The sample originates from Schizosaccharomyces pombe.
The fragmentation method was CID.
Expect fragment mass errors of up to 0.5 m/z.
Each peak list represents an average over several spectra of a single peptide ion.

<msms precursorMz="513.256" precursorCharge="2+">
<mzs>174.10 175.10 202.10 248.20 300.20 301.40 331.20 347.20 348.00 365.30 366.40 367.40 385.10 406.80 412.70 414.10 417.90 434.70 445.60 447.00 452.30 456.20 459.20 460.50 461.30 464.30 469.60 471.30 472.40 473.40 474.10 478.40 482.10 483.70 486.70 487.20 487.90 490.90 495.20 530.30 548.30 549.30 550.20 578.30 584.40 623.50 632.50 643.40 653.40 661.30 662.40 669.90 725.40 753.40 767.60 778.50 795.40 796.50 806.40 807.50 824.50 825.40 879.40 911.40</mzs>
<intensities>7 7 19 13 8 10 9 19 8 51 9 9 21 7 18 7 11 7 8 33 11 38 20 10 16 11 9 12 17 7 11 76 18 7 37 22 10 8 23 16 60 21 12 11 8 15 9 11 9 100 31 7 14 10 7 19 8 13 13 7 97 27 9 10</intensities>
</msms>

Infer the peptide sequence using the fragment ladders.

Charge 2+ and m/z 513.256 put the neutral mass of the precursor at 1024.497 Da.

y series (read from the C-terminus; start 19.018, water plus a proton):
y2 248.20: +229.18 = perhaps D + N, or K/Q + T (order unknown)
y3 385.10: +136.90 = H
y4 548.30: +163.20 = Y
y5 661.30: +113.00 = L/I
y6 824.50: +163.20 = Y
y7 911.40: +86.90 = S
Intact peptide (MH+) less the final y ion: 114.10 = N

b ladder from the N-terminus, baseline proton = 1.007:
b2 202.10: +201.09 = perhaps N + S (order unknown)
b3 365.30: +163.20 = Y
b4 478.40: +113.10 = L/I
b6 778.50: +300.10 = perhaps H + Y, or N + W (order unknown)
b7 879.40: +100.90 = T
Between the last b ion and the whole peptide (MH+ - H2O): 128.09 = K/Q

Assigned peptide NSYLYHTK, theoretical mass 1024.498 Da. The steps do not tell L from I or K from Q, so the letters chosen there are not shown by the ladders.

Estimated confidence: 99%
Identified fragments: 248.20 is y2 +TK; 385.10 is y3 +H; 548.30 is y4 +Y; 661.30 is y5 +L; 331.20 is y5++; 824.50 is y6 +Y; 911.40 is y7 +S; 456.20 is y7++; 202.10 is b2 +NS; 365.30 is b3 +Y; 478.40 is b4 +L; 778.50 is b6 +YH; 879.40 is b7 +T; 530.30 is y4-H2O; 643.40 is y5-H2O; 347.20 is b3-H2O; 461.30 is b4-NH3; 174.10 is a2; 366.40 is b3 isotope; 549.30 is y4 isotope; 662.40 is y5 isotope; 825.40 is y6 isotope